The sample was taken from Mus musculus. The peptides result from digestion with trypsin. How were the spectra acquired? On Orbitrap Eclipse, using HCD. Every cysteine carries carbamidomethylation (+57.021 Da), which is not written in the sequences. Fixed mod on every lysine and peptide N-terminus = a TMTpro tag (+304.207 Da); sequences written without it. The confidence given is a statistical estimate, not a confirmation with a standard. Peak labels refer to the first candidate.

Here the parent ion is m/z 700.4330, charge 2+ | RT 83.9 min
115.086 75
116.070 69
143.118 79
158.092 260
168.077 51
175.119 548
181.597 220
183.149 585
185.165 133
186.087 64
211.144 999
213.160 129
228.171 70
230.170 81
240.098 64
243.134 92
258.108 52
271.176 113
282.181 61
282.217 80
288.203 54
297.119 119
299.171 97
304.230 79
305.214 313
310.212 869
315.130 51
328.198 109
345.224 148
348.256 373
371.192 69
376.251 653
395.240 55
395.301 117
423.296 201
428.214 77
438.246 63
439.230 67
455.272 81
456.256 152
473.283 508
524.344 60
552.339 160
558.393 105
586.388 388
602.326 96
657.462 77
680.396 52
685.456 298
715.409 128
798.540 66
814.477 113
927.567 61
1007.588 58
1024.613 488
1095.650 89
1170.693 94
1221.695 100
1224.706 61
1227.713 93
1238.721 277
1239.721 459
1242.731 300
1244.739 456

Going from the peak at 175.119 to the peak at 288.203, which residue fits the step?
The gap equals 113.084 and corresponds to leucine or isoleucine (L/I), which has a residue mass of 113.084.

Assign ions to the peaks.
175.119 y1
288.203 y2
345.224 y3
473.283 y4
602.326 y5
715.409 y6
814.477 y7
1024.613 y9
376.251 b1
586.388 b3
685.456 b4
798.540 b5
158.092 y1-NH3
271.176 y2-NH3
328.198 y3-NH3
455.272 y4-H2O
456.256 y4-NH3
1007.588 y9-NH3
348.256 a1
558.393 a3
657.462 a4
183.149 internal PL-CO
185.165 internal LV-CO
186.087 internal QG
211.144 internal PL
213.160 internal LV
240.098 internal EQ-H2O
243.134 internal LE
258.108 internal EQ
297.119 internal EQG-H2O
299.171 internal QGL
310.212 internal PLV
315.130 internal EQG
371.192 internal LEQ
423.296 internal PLVL
428.214 internal LEQG
552.339 internal PLVLE
680.396 internal PLVLEQ
305.214 whole tag

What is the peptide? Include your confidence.
  APLVLEQGLR	99%

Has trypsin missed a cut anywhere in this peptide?
No.

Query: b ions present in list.
b1, b3, b4 and b5.

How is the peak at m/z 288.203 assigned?
m/z 288.203 = y2; the last 2 residues (LR), charge 1+.

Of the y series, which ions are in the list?
y1, y2, y3, y4, y5, y6, y7 and y9.